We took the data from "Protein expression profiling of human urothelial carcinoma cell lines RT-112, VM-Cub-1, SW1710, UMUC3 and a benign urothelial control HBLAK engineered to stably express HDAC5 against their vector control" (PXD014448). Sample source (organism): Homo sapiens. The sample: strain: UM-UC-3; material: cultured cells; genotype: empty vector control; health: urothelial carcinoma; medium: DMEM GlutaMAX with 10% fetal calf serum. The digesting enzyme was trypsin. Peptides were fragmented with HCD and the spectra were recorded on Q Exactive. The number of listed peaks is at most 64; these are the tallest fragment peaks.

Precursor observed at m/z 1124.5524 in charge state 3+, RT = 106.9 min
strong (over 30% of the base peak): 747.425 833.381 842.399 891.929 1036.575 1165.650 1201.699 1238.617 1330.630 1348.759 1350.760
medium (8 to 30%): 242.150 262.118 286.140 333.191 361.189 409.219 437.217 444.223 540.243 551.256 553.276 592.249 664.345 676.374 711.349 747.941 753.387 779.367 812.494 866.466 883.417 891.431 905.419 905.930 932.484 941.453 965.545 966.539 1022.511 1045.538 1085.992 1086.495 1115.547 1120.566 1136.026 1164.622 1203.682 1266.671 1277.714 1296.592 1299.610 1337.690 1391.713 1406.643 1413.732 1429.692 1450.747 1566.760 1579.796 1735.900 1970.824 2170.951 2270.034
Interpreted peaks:
1115.55 y9
1330.63 y11
1429.69 y12
1566.76 y13
1970.82 y16
2170.95 y18
1085.99 y18²⁺
2270.03 y19
444.22 b5-H2O
1086.50 y18²⁺ iso1
Suggested sequence: SLFGGVITNNVVSLDC[Carbamidomethyl]EHVSQTAEEFYTVR
Certainty: toss-up